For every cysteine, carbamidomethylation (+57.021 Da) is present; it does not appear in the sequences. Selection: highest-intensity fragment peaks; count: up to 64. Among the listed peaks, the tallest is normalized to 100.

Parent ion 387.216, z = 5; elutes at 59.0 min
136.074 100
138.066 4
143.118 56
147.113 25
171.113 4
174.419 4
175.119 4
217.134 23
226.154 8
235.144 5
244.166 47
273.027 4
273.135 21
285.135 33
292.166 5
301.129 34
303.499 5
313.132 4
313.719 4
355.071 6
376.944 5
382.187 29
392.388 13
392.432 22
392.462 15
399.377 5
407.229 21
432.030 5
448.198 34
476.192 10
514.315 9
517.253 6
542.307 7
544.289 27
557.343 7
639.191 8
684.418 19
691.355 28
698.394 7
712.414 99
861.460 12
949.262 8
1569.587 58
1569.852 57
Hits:
  GLYKLHVYGLPFHYPK, fairly confident, 90%
Mods: none
Elemental formula: C97H138N22O20
Monoisotopic mass: 1931.0458 Da
Matched intensity: 67%
Neutral mass: 1931.044 Da
Labelled peaks: 136.074 = imm. Y | 143.118 = a2 | 147.113 = y1 | 171.113 = b2 | 226.154 = y2-H2O | 244.166 = y2 | 273.135 = internal HY-CO | 285.135 = internal FH | 292.166 = internal YK | 301.129 = internal HY | 382.187 = internal PFH | 407.229 = y3 | 448.198 = internal FHY | 542.307 = internal YKLH | 544.289 = y4 | 557.343 = b5-H2O | 684.418 = a6 | 691.355 = y5 | 712.414 = b6

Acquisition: Species: Schistosoma mansoni. Sample details: material: esophageal fragment; time: adult, 45 days after mouse infection. Digestion: trypsin.